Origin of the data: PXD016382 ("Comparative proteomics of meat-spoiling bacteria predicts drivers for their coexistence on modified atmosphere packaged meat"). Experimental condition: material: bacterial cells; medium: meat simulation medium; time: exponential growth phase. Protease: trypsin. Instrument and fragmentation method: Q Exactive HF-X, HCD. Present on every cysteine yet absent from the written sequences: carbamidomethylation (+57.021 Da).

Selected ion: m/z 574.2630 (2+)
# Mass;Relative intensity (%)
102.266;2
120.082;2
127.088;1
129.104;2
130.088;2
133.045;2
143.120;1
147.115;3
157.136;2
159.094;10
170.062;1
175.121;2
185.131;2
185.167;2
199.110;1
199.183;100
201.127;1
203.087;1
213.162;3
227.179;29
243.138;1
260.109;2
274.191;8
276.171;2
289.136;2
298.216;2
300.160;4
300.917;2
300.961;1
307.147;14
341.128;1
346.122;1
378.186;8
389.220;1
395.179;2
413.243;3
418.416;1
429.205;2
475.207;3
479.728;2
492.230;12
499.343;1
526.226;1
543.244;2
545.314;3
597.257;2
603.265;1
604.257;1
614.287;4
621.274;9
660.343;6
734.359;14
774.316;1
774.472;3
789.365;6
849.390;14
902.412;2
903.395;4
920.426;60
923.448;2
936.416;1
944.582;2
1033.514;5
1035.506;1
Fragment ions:
y1 +R 175.121
y2 +V 274.191
y3 +D 389.220
y5 +GV 545.314
y6 +N[Deamidated] 660.343
y8-NH3^2 479.728
b3-H2O 341.128
immonium W 159.094
Likeliest peptide: GDWEN[Deamidated]GVDVR (probable)
Mass error: +15.0 ppm; Measured neutral mass: 1146.511 Da; Stretches of unproven order: G1-E4, G6-V7